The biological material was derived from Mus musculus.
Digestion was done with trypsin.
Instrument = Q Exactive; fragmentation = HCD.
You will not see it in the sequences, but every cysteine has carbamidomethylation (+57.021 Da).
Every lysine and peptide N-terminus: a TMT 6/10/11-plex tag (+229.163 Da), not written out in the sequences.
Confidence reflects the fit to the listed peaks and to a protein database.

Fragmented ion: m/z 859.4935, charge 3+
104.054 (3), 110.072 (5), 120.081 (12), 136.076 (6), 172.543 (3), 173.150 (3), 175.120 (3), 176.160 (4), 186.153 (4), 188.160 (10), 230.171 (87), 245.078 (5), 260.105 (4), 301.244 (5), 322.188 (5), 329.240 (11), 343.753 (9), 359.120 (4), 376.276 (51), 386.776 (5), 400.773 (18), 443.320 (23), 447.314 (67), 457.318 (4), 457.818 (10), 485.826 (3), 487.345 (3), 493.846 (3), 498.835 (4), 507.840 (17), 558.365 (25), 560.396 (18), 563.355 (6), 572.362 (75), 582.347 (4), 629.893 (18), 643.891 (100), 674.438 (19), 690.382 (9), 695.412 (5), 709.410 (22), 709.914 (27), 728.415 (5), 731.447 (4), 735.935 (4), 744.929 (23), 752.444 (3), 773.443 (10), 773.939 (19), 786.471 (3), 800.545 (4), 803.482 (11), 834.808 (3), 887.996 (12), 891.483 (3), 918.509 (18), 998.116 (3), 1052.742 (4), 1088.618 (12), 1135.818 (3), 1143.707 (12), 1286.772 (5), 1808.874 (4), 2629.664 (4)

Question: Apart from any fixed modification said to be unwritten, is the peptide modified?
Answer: Yes. Mods: methylation on E7.

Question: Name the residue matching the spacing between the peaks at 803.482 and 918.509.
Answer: The gap is 115.027, which matches aspartate (D), residue mass 115.027.

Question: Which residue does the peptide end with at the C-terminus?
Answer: Lysine, written K.

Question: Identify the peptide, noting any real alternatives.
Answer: VKNLTEE(me)MAGLDENIAK
Certainty: probable
Other contenders: n/a

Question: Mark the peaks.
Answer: 376.276 -> y1, 447.314 -> y2, 560.396 -> y3, 674.438 -> y4, 803.482 -> y5, 918.509 -> y6, 1088.618 -> y8, 329.240 -> b1, 343.753 -> b2++, 800.545 -> b3, 400.773 -> b3++, 457.318 -> b4++, 507.840 -> b5++, 1143.707 -> b6, 572.362 -> b6++, 1286.772 -> b7, 643.891 -> b7++, 709.410 -> b8++, 744.929 -> b9++, 773.443 -> b10++, 498.835 -> b5-H2O++, 563.355 -> b6-H2O++, 301.244 -> a1, 245.078 -> DE internal, 260.105 -> MAG internal, 359.120 -> DEN internal, 104.054 -> Imm-M, 230.171 -> intact tag, 709.914 -> b8++ M+1

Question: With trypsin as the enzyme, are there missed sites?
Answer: 1 left uncut: after K2.

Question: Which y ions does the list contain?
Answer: y1, y2, y3, y4, y5, y6 and y8.

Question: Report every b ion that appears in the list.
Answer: b1, b2, b3, b4, b5, b6, b7, b8, b9 and b10.

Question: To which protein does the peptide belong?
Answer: Myosin-4 (Myh4, Q5SX39), residues 979 to 995; number of other genes with the same peptide: 1.